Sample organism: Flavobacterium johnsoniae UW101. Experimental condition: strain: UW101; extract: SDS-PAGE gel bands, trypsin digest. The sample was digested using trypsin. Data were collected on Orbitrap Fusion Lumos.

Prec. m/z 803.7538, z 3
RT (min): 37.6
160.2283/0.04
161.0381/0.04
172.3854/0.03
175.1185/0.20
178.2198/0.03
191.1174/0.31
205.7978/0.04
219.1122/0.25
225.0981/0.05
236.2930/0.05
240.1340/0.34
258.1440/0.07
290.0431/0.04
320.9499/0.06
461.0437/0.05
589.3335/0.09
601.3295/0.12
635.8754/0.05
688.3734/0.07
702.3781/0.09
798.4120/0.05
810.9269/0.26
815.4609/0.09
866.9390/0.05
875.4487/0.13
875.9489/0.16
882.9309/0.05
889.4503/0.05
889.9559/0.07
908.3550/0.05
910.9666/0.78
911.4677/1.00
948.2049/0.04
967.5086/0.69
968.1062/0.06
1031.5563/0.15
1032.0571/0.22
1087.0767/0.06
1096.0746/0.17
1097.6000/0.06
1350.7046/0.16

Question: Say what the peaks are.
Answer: 175.1185 y_1+, 191.1174 a_2+, 219.1122 b_2+, 240.1340 int EK-H2O, 258.1440 int EK, 589.3335 b_5+, 601.3295 y_5+, 702.3781 y_6+, 810.9269 y_13++, 815.4609 y_7+, 866.9390 y_14-NH3++, 875.4487 y_14++, 875.9489 y_14++ M+1, 910.9666 y_15++, 911.4677 y_15++ M+1, 967.5086 y_16++, 1031.5563 y_17++, 1032.0571 y_17++ M+1, 1087.0767 y_18-H2O++, 1096.0746 y_18++, 1350.7046 y_11+

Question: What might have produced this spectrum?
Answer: AFEKIAENRPFYQITPLTDR
Probability: 99%